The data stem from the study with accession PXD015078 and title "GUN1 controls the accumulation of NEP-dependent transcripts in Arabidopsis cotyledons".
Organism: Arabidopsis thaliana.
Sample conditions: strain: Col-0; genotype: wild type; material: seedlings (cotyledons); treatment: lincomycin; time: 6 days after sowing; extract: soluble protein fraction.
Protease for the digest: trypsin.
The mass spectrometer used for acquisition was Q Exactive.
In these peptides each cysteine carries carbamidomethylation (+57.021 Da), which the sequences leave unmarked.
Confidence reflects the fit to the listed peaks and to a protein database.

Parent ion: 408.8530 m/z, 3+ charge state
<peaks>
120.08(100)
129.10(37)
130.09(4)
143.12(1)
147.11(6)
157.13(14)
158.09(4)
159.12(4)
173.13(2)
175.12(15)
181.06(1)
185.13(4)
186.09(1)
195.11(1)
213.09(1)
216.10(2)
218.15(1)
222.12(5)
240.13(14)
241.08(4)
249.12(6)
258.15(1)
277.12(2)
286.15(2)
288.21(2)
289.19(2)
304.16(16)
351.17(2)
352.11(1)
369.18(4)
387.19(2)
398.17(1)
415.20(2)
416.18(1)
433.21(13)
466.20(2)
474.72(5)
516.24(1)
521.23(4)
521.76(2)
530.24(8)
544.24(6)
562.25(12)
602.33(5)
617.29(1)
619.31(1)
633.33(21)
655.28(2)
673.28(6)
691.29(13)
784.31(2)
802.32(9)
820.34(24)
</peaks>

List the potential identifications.
FEKEEEEER
Confidence in the match: 99%

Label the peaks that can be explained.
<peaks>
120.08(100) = imm(F)
129.10(37) = unassigned
130.09(4) = unassigned
143.12(1) = unassigned
147.11(6) = unassigned
157.13(14) = unassigned
158.09(4) = y1-NH3
159.12(4) = unassigned
173.13(2) = unassigned
175.12(15) = y1
181.06(1) = unassigned
185.13(4) = unassigned
186.09(1) = unassigned
195.11(1) = unassigned
213.09(1) = unassigned
216.10(2) = unassigned
218.15(1) = unassigned
222.12(5) = unassigned
240.13(14) = int(EK-H2O)
241.08(4) = unassigned
249.12(6) = a2
258.15(1) = int(EK)
277.12(2) = b2
286.15(2) = unassigned
288.21(2) = unassigned
289.19(2) = unassigned
304.16(16) = y2
351.17(2) = unassigned
352.11(1) = unassigned
369.18(4) = int(EKE-H2O)
387.19(2) = int(EKE)
398.17(1) = unassigned
415.20(2) = y3-H2O
416.18(1) = y3-NH3
433.21(13) = y3
466.20(2) = y7-NH3^2+
474.72(5) = y7^2+
516.24(1) = b4-H2O
521.23(4) = unassigned
521.76(2) = unassigned
530.24(8) = y8-H2O^2+
544.24(6) = y4-H2O
562.25(12) = y4
602.33(5) = unassigned
617.29(1) = unassigned
619.31(1) = unassigned
633.33(21) = unassigned
655.28(2) = unassigned
673.28(6) = y5-H2O
691.29(13) = y5
784.31(2) = unassigned
802.32(9) = y6-H2O
820.34(24) = y6
</peaks>

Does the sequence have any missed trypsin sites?
Cleavage did not occur after K3; the total is 1.